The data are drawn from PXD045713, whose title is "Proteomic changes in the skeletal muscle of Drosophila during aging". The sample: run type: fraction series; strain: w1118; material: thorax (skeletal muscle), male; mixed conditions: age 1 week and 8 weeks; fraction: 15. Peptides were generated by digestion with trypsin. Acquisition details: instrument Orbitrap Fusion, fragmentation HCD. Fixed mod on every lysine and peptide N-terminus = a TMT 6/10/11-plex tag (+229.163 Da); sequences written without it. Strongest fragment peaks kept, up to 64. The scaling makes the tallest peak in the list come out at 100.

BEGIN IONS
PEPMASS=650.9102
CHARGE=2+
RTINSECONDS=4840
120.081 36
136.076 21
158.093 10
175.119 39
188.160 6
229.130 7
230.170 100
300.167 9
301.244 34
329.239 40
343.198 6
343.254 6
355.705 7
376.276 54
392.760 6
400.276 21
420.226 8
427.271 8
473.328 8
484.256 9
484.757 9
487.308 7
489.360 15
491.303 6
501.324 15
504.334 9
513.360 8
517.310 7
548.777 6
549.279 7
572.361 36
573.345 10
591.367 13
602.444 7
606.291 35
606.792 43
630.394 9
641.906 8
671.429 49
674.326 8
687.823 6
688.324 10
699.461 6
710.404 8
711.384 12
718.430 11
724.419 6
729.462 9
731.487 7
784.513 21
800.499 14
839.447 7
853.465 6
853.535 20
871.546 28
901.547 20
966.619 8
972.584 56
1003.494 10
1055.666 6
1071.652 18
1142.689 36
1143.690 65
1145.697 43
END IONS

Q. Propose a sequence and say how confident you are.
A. VATAVLSIAAR (0.99)

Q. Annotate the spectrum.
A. 158.093 [y1-17]; 175.119 [y1]; 229.130 [y2-17]; 230.170 [intact tag]; 300.167 [y3-17]; 301.244 [a1]; 329.239 [b1]; 343.198 [int. ATAV]; 400.276 [b2]; 473.328 [a3]; 501.324 [b3]; 517.310 [y5]; 572.361 [b4]; 630.394 [y6]; 641.906 [precursor-18^2]; 671.429 [b5]; 729.462 [y7]; 784.513 [b6]; 800.499 [y8]; 853.535 [b7-18]; 871.546 [b7]; 901.547 [y9]; 966.619 [b8-18]; 972.584 [y10]; 1055.666 [b9]

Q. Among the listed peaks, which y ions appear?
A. y1, y5, y6, y7, y8, y9 and y10.

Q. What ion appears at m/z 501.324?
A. The peak at m/z 501.324 is b3: the first 3 residues (VAT), charge 1+.

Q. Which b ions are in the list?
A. b1, b2, b3, b4, b5, b6, b7 and b9.